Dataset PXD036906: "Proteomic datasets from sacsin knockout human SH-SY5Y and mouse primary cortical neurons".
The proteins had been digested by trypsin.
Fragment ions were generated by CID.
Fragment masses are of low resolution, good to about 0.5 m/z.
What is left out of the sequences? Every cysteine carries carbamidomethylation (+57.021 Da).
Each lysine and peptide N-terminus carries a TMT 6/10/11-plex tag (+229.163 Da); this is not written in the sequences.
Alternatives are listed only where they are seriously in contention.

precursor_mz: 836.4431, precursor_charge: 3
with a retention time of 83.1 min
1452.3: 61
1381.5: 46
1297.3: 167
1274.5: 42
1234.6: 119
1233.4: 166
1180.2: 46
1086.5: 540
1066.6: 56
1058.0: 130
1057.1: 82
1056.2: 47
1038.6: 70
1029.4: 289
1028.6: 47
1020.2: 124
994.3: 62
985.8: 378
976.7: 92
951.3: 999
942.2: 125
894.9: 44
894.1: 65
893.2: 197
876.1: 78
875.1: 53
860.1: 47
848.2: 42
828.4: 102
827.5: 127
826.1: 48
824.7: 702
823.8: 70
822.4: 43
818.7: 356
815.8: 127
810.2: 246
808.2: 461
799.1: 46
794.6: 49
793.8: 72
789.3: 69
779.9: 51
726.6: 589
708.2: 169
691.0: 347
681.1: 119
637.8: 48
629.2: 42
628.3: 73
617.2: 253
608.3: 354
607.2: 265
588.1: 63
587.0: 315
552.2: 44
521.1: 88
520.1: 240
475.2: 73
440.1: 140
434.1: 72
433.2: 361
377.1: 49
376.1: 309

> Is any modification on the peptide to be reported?
No, there is none to report.

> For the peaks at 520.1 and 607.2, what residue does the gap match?
Gap 87.1: serine (S), residue mass 87.0.

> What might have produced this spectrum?
DVLAGYNGTIFAYGQTSSGK
Match confidence: 0.99

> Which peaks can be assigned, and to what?
376.1 -> y1, 433.2 -> y2, 520.1 -> y3, 607.2 -> y4, 708.2 -> y5, 893.2 -> y7, 1056.2 -> y8, 1274.5 -> y10, 637.8 -> y10 2+, 628.3 -> b4, 848.2 -> b6, 1233.4 -> b10, 617.2 -> b10 2+, 691.0 -> b11 2+, 726.6 -> b12 2+, 808.2 -> b13 2+, 951.3 -> b16 2+, 994.3 -> b17 2+, 1066.6 -> b19 2+, 608.3 -> b10-H2O 2+, 827.5 -> b14-H2O 2+, 1029.4 -> b18-H2O 2+ or b18-NH3 2+, 1058.0 -> b19-NH3 2+ or b19-H2O 2+, 377.1 -> y1 M+1, 434.1 -> y2 M+1, 521.1 -> y3 M+1, 894.1 -> y7 M+1

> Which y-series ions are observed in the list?
y1, y2, y3, y4, y5, y7, y8 and y10.

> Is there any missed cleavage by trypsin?
Zero.